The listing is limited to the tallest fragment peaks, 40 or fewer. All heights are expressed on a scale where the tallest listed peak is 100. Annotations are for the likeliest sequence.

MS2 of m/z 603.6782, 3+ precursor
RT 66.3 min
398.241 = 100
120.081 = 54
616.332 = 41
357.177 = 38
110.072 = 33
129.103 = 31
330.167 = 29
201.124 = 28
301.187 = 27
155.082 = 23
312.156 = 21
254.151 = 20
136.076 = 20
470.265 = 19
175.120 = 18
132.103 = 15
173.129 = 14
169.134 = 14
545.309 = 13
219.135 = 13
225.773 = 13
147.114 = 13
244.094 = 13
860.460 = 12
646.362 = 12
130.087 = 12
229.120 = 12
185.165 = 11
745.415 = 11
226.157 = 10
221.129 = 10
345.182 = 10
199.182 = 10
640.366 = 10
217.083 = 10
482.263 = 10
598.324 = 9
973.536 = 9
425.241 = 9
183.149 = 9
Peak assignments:
* 120.081 = F immonium
* 129.103 = y_1-H2O
* 130.087 = y_1-NH3
* 147.114 = y_1
* 155.082 = internal-GP
* 201.124 = a_2
* 229.120 = b_2
* 244.094 = internal-DQ
* 254.151 = internal-GPV
* 301.187 = y_3
* 357.177 = b_3
* 398.241 = y_4
* 425.241 = internal-PVLD
* 470.265 = b_4
* 545.309 = y_5
* 640.366 = b_6
* 646.362 = y_6
* 745.415 = y_7
* 860.460 = y_8
* 973.536 = y_9
Assignment: IDQIIGPVLDVTFPPGK [high, 99%]
Modifications: none; Chemical formula: C85H137N19O24; Calculated mass: 1808.0084 Da; Precursor mass error: +2.4 ppm; Intensity explained: 59%; Cleavages seen: 12 of 16; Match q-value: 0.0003; Order not fixed by the main ion series: I1-D2, I5-G6, P7-V8, P15-G16

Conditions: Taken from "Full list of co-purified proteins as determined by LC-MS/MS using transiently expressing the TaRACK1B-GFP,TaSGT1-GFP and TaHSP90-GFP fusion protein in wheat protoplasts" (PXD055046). Species of origin: Triticum aestivum. Sample details: material: protoplasts; genotype: transient expression of TaSGT1-GFP; treatment: bait TaSGT1-GFP; time: 16 h after transfection; extract: immunoprecipitation eluate. Digested with trypsin. Fragmentation type: HCD.